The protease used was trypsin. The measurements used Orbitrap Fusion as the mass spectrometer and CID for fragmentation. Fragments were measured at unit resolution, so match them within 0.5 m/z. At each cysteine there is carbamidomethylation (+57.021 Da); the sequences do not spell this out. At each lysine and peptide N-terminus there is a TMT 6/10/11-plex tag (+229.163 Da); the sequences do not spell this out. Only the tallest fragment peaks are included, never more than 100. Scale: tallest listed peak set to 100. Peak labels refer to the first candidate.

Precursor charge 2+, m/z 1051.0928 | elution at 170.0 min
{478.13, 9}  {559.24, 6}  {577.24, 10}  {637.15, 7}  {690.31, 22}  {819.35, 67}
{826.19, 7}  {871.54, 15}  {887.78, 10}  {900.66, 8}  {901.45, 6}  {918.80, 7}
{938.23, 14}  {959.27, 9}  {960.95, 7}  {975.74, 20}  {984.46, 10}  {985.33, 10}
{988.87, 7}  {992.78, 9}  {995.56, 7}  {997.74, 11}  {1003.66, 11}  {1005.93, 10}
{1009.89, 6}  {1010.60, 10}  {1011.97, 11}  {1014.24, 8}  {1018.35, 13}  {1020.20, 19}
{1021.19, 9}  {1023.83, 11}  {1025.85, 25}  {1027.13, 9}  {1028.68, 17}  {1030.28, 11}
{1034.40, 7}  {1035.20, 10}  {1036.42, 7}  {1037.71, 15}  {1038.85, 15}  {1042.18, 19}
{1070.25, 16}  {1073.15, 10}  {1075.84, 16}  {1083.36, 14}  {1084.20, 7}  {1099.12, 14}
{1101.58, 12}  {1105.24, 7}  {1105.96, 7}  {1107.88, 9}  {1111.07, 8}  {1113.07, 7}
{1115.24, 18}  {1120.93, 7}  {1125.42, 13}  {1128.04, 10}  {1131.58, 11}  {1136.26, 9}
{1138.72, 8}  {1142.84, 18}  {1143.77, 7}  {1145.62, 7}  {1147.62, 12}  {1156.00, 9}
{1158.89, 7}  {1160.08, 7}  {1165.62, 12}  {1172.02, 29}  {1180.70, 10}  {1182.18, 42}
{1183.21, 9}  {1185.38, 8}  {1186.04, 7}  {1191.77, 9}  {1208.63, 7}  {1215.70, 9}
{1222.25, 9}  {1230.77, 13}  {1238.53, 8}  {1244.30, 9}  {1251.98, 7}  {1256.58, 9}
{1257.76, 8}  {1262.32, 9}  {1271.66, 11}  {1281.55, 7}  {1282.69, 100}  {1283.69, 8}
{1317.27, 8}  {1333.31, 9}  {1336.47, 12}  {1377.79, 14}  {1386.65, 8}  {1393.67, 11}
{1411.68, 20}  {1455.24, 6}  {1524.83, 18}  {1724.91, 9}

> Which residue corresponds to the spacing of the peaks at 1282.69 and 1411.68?
The gap is 128.99, which matches glutamate (E), residue mass 129.04.

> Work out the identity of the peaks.
871.54 (y(5)), 1282.69 (y(9)), 1411.68 (y(10)), 1524.83 (y(11)), 1724.91 (y(13)), 478.13 (b(2)), 577.24 (b(3)), 690.31 (b(4)), 819.35 (b(5)), 1131.58 (b(8)), 1230.77 (b(9)), 559.24 (b(3)-H2O), 1042.18 (precursor-H2O(2+)), 1283.69 (y(9) M+1)

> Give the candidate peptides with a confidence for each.
1. FTVLEPNTVSFNFK [99%]